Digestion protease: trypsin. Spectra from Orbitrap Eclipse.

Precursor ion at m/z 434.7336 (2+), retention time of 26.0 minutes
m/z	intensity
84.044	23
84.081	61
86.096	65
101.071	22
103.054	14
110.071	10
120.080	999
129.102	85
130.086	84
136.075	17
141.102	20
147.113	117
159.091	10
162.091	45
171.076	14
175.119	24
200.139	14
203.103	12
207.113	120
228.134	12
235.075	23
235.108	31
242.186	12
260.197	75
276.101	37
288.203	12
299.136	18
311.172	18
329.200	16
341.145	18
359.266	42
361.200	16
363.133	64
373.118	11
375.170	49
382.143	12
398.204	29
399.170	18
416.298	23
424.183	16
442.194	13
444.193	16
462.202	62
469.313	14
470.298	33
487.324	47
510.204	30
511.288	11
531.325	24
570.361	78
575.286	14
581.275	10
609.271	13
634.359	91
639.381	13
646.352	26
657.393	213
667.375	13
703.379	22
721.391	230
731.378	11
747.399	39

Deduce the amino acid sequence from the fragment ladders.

The precursor has m/z 434.7336 and charge 2+, which gives a neutral mass of 867.453 Da.

With water plus a proton (19.018) as the starting point, the y ladder from the C-terminus reads:
y1 147.113: +128.095 = K
y2 260.197: +113.084 = L/I
y3 359.266: +99.069 = V
y4 487.324: +128.058 = Q
y5 634.359: +147.035 = M(+15.99)
y6 721.391: +87.032 = S
The whole peptide (MH+) lies 147.07 above the last y ion, matching F

Starting from a proton (1.007), the b series reads from the N-terminus:
b2 235.108: +234.101 = a gap consistent with A + Y, or F + S, or H + P
b3 382.143: +147.035 = M(+15.99)
b4 510.204: +128.061 = Q
b5 609.271: +99.067 = V
MH+ minus water minus the last b ion: 241.18 = a gap consistent with K + L/I

Calculated mass 867.452 Da; matched peptide FSM(ox)QVLK. Telling L from I takes more than these masses.

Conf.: 0.99
Peak identities: 84.044 (immonium Q-17) | 84.081 (immonium K-17) | 86.096 (immonium L/I) | 101.071 (immonium Q) | 120.080 (immonium F) | 129.102 (y1-18) | 130.086 (y1-17) | 147.113 (y1) | 200.139 (internal QV-28) | 207.113 (a2) | 228.134 (internal QV) | 235.075 (internal SM(ox)) | 235.108 (b2) | 242.186 (y2-18) | 260.197 (y2) | 276.101 (internal M(ox)Q) | 329.200 (y6-64^2) | 359.266 (y3) | 361.200 (y6^2) | 363.133 (internal SM(ox)Q) | 375.170 (internal M(ox)QV) | 382.143 (b3) | 462.202 (internal SM(ox)QV) | 469.313 (y4-18) | 470.298 (y4-17) | 487.324 (y4) | 510.204 (b4) | 570.361 (y5-64) | 581.275 (a5) | 609.271 (b5) | 634.359 (y5) | 657.393 (y6-64) | 703.379 (y6-18) | 721.391 (y6)